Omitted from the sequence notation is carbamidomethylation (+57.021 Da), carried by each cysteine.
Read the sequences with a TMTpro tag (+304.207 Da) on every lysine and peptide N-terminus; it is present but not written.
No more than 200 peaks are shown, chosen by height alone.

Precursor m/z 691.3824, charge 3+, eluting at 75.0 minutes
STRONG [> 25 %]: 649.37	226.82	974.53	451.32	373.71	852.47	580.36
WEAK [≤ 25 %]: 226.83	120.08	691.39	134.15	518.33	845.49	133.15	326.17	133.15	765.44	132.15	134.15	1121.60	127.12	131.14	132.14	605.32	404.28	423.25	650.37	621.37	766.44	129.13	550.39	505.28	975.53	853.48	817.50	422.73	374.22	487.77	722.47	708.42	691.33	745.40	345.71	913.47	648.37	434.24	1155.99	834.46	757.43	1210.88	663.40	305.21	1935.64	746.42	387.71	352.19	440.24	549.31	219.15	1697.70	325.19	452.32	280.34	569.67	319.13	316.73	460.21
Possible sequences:
- VNMPVEFVSGQEK (99%)
Mass error: -0.7 ppm | Share of listed intensity explained: 67% | Bonds covered: 12 of 12 | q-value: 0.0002
Ion assignments: F immonium = 120.08 | reporter ion = 127.12 | reporter ion = 129.13 | reporter ion = 131.14 | reporter ion = 132.14 | reporter ion = 132.15 | reporter ion = 133.15 | reporter ion = 133.15 | reporter ion = 134.15 | reporter ion = 134.15 | whole tag = 305.21 | internal PVE = 326.17 | y3-H2O++ = 345.71 | b1 = 404.28 | y1 = 451.32 | y1 iso1 = 452.32 | b2 = 518.33 | y2 = 580.36 | y8-H2O++ = 605.32 | a3 = 621.37 | b3 = 649.37 | b3 iso1 = 650.37 | y3 = 708.42 | b4 = 746.42 | y4 = 765.44 | y4 iso1 = 766.44 | y5-H2O = 834.46 | b5 = 845.49 | y5 = 852.47 | y5 iso1 = 853.48 | b6 = 974.53 | b6 iso1 = 975.53 | b7 = 1121.60

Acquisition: Source organism: Bdellovibrio bacteriovorus HD100. Conditions of this sample: strain: HD100 and K-12 MG1655; material: cell pellet; genotype: wild type; medium: Ca/HEPES buffer. enzyme=trypsin. The instrument used was Orbitrap Fusion Lumos.